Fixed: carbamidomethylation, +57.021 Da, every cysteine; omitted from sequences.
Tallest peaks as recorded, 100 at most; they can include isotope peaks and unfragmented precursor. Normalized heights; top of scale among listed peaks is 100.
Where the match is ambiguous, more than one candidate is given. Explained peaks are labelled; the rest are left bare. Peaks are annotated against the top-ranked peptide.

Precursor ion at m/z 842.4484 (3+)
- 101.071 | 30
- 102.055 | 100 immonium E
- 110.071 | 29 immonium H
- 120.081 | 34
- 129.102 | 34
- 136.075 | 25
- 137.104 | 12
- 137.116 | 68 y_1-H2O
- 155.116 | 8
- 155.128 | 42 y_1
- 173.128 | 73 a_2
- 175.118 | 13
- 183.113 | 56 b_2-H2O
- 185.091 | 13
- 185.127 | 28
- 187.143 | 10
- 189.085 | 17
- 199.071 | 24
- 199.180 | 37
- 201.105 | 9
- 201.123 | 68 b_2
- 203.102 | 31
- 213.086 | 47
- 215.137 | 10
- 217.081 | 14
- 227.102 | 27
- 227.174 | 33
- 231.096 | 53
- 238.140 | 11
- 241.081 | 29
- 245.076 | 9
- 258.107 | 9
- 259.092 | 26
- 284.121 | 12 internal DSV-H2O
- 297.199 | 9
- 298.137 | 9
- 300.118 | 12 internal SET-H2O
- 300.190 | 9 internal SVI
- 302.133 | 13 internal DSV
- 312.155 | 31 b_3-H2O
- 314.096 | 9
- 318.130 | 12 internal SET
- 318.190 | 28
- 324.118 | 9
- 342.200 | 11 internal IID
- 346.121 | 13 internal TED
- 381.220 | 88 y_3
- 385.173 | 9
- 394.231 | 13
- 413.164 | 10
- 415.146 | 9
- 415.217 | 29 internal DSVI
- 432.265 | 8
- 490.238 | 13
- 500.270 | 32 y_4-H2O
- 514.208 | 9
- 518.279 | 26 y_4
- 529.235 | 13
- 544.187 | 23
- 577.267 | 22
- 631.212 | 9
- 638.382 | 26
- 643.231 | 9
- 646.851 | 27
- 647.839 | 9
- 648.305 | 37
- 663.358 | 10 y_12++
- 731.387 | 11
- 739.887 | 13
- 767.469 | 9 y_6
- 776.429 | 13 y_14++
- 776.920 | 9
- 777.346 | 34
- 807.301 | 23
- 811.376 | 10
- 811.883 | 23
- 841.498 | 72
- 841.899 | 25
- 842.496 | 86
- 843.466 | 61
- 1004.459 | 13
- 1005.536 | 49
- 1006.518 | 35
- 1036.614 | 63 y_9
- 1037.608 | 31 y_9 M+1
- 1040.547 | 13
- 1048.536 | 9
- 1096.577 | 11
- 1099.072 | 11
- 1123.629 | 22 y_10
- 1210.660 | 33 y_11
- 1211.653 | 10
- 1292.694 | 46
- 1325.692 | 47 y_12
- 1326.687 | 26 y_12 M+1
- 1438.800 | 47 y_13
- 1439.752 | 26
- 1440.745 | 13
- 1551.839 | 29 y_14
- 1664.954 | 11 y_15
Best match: LSETEDSVIIIDSSPTALK(+8.01)HPEK(+8.01) (99%)
Calculated monoisotopic mass: 2524.3243 Da
Precursor mass error: -0.4 ppm
Intensity explained: 41%

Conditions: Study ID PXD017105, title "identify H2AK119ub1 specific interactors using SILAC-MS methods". This one is from Homo sapiens. Conditions of this sample: strain: HEK293T; material: nuclear extract pull-down; extract: mononucleosome pull-down, in-gel digest; bait: H2AK119ub1 mononucleosome and unmodified H2A mononucleosome mixed. enzyme=trypsin. Recorded with HCD fragmentation (instrument: Q Exactive).